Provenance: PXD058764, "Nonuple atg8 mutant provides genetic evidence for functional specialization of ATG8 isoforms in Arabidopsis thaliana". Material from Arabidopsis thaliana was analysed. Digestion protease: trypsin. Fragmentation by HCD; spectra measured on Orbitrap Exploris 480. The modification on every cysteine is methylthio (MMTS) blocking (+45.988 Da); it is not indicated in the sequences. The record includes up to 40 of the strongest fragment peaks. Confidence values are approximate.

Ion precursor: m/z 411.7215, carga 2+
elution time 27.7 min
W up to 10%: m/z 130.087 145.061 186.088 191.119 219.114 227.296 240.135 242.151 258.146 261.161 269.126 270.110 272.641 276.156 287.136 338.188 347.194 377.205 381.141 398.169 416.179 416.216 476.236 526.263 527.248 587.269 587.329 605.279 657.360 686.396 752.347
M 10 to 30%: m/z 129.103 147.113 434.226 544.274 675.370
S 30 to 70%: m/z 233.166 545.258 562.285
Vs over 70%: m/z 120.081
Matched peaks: 147.113 -> y1 | 276.156 -> y2 | 377.205 -> y3 | 434.226 -> y4 | 562.285 -> y5 | 675.370 -> y6 | 338.188 -> y6++ | 261.161 -> b2 | 129.103 -> y1-H2O | 130.087 -> y1-NH3 | 258.146 -> y2-H2O | 416.216 -> y4-H2O | 544.274 -> y5-H2O | 545.258 -> y5-NH3 | 272.641 -> y5-H2O++ | 657.360 -> y6-H2O | 233.166 -> a2 | 186.088 -> int. QG | 242.151 -> int. IQ | 269.126 -> int. QGT-H2O | 287.136 -> int. QGT | 416.179 -> int. QGTE | 120.081 -> F immonium
Rank 1: FIQGTEK - 0.99
Modifications: none; Formula: C37H59N9O12; Calculated mass: 821.4283 Da; Mass error: +0.2 ppm; Share of listed intensity explained: 88%; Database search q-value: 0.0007